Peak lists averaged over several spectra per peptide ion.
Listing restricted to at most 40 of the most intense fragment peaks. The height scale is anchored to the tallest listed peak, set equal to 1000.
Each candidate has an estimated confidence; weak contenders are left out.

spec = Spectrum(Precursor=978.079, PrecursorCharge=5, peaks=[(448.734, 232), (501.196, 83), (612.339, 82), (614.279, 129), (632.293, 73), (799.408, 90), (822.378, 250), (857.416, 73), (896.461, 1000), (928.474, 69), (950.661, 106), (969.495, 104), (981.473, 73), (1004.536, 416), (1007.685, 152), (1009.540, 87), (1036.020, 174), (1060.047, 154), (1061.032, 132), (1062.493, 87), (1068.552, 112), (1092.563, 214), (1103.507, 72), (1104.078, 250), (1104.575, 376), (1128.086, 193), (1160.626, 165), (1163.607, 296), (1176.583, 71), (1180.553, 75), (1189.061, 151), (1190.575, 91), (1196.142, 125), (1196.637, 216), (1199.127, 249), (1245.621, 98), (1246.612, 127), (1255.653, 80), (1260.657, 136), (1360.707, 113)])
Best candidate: TDTSDADGQIVEERPVTFSAEQLAAALDTFRGDIEQIPSMYSALK (good, 90%)
Modifications: none | Elemental formula: C211H333N55O76S | Calculated monoisotopic mass: 4885.3604 Da | Source protein: tRNA pseudouridine synthase B (truB, P60340) | Residues: 86-130 | Taxon: Escherichia coli | Residues whose order the peaks leave open: T1-V11, E12-V16, T17-F18, S19-Q22, D28-Q36, S39-K45
Assigned peaks: 448.734 [y8^2] | 799.408 [y7] | 857.416 [b16^2] | 896.461 [y8] | 969.495 [y17-H2O^2] | 981.473 [b18^2] | 1009.540 [y9] | 1036.020 [y18^2] | 1092.563 [y19^2] | 1103.507 [b11] | 1128.086 [y20^2] | 1163.607 [y21^2] | 1180.553 [b22-NH3^2] | 1189.061 [b22^2] | 1199.127 [y22^2] | 1245.621 [b23^2] | 1255.653 [y23^2]

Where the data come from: The sample is from Escherichia coli. Peptide fragmentation: HCD.